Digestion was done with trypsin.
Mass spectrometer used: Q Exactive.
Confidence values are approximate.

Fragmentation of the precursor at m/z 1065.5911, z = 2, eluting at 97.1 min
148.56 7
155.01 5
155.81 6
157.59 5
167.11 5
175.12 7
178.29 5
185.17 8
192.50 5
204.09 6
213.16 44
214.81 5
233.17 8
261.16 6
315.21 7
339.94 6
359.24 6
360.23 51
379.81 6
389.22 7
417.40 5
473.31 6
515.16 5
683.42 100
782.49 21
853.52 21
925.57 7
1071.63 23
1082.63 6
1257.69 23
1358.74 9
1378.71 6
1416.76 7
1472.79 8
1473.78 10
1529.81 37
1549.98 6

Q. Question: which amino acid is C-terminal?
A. Arginine, i.e. R.

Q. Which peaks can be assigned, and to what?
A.
175.12 y(1)
185.17 a(2)
213.16 b(2)
233.17 internal LF-CO
261.16 internal LF
359.24 y(3)
360.23 b(3)
389.22 internal FLQ
473.31 b(4)
683.42 y(6)
782.49 y(7)
853.52 y(8)
1071.63 y(10)
1257.69 y(12)
1358.74 y(13)
1472.79 y(15)
1473.78 y(15) 13C
1529.81 y(16)

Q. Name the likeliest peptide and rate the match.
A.
1. VLFLQGGGTGEFAAVPLNLAR (99%)

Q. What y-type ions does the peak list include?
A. y1, y3, y6, y7, y8, y10, y12, y13, y15 and y16.

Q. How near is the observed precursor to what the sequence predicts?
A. The expected m/z is 1065.5889, making the error +2.0 ppm.

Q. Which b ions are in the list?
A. b2, b3 and b4.

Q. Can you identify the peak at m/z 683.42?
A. At m/z 683.42 the ion is y(6), which denotes the last 6 residues (PLNLAR), charge 1+.